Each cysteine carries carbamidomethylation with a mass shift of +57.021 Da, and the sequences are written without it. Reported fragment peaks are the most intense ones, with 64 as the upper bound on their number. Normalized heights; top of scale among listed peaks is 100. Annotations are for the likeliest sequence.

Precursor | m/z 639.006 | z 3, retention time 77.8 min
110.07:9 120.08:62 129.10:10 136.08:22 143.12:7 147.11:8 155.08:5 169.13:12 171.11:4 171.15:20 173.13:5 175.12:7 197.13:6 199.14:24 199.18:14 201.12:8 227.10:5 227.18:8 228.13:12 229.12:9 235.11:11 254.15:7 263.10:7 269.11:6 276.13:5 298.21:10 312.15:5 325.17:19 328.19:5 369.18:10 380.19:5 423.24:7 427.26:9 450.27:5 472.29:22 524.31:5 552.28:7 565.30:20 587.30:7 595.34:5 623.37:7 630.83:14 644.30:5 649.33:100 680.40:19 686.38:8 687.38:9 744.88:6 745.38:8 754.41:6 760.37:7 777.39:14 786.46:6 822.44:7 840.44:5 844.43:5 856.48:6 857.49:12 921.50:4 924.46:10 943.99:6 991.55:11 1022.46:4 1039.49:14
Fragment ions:
m/z 175.12: y1 +R
m/z 423.24: y3 +TF
m/z 552.28: y4 +E
m/z 649.33: y5 +P
m/z 325.17: y5 2+
m/z 777.39: y6 +Q
m/z 924.46: y7 +F
m/z 1039.49: y8 +D
m/z 744.88: y13 2+
m/z 199.14: b2 +VV
m/z 298.21: b3 +V
m/z 427.26: b4 +E
m/z 524.31: b5 +P
m/z 623.37: b6 +V
m/z 680.40: b7 +G
m/z 991.55: b10 +PVD
m/z 760.37: y6-NH3
m/z 380.19: y6-H2O 2+
m/z 1022.46: y8-NH3
m/z 171.15: a2
m/z 155.08: int(GP)
m/z 169.13: int(PV-CO)
m/z 197.13: int(PV)
m/z 201.12: int(VE-CO)
m/z 227.10: int(EP)
m/z 229.12: int(VE)
m/z 235.11: int(DF-CO)
m/z 254.15: int(PVG)
m/z 263.10: int(DF)
m/z 276.13: int(FQ)
m/z 312.15: int(PVD)
m/z 328.19: int(VVE)
m/z 369.18: int(GPVD)
m/z 450.27: int(PVGPV)
m/z 565.30: int(PVGPVD)
m/z 120.08: immonium F
m/z 745.38: y13 2+ iso1
Match: VVVEPVGPVDFQPETFR
Confidence: very high
Lower-ranked matches: -
Formula: C89H135N21O26; Theoretical neutral mass: 1913.9887 Da; Share of listed intensity explained: 68%; Backbone bonds with an ion: 13 of 16; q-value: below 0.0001; Protein: Large ribosomal subunit protein mL37 (Mrpl37, Q921S7); Location: 396-412; Protein's organism: Mus musculus; Neutral mass: 1913.996 Da; Residues whose order the peaks leave open: P8-V9, T15-F16

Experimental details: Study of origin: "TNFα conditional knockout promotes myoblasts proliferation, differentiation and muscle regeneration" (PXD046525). The sample was taken from Mus musculus. Proteins were subjected to digestion with trypsin. The instrument in this experiment was Orbitrap Exploris 480; ions were fragmented by HCD.